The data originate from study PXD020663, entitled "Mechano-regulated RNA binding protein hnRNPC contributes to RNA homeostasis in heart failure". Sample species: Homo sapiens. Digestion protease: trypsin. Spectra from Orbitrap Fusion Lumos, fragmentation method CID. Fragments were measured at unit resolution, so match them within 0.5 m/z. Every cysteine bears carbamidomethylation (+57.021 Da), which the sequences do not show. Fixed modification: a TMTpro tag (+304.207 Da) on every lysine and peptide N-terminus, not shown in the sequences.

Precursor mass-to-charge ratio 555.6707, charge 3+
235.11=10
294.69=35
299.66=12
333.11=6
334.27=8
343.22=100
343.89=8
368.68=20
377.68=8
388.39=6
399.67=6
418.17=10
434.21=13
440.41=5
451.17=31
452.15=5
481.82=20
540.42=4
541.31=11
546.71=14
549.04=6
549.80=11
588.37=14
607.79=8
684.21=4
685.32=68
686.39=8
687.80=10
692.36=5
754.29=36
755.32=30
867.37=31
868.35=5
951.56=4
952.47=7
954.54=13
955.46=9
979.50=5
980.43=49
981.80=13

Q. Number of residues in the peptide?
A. Number of residues: 9.

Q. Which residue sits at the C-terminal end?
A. K, that is, lysine.

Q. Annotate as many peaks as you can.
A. y1 +K (451.17); y2 +H (588.37); y2 2+ (294.69); y3 +P (685.32); y3 2+ (343.22); y4 2+ +L (399.67); b4 (754.29); b4 2+ (377.68); b5 +L (867.37); b6 +L (980.43); b8 2+ +PH (607.79); b4-H2O 2+ (368.68); b6-H2O 2+ (481.82); b5 2+ or y1-NH3 (434.21); precursor-H2O 3+ (549.80); y1 isotope (452.15); y3 isotope (686.39); b5 isotope (868.35)

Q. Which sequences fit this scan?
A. YQSALLPHK
Est. probability: 99%

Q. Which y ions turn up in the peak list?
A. y1, y2, y3 and y4.

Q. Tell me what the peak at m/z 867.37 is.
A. What appears at m/z 867.37 is b5, namely the first 5 residues (YQSAL), charge 1+.

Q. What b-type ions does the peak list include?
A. b4, b5, b6 and b8.

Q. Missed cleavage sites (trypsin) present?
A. No missed sites.